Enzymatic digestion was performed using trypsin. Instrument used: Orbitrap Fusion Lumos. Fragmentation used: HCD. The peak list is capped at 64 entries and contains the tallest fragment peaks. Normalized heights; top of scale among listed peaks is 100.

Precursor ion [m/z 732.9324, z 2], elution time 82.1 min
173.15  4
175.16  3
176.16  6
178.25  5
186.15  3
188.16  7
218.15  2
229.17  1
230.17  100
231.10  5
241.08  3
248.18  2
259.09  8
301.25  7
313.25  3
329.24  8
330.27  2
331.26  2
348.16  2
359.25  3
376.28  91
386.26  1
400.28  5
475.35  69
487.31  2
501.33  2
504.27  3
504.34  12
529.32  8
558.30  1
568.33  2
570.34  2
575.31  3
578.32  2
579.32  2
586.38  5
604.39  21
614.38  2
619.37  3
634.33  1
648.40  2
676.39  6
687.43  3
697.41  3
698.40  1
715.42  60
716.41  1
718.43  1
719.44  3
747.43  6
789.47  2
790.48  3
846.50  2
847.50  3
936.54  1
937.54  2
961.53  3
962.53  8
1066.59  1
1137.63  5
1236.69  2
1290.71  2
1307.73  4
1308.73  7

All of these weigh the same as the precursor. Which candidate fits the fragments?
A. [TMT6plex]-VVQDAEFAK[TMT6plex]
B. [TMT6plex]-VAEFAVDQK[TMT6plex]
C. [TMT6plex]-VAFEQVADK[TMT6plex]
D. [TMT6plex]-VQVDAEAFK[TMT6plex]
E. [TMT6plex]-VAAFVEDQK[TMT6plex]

Answer: B, [TMT6plex]-VAEFAVDQK[TMT6plex]. Matches among the b and y ions: 2 for A, 13 for B, 5 for C, 2 for D and 7 for E.

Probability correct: 99%
Assignments:
ion	m/z
cleaved tag	230.17
a1+	301.25
b1+	329.24
int. AEF	348.16
y1-NH3+	359.25
y1+	376.28
b2+	400.28
y2-NH3+	487.31
a3+	501.33
y2+	504.34
b3+	529.32
y3+	619.37
a4+	648.40
b4+	676.39
y4+	718.43
a5+	719.44
b5+	747.43
y5+	789.47
y5+ isotope	790.48
b6+	846.50
y6+	936.54
b7+	961.53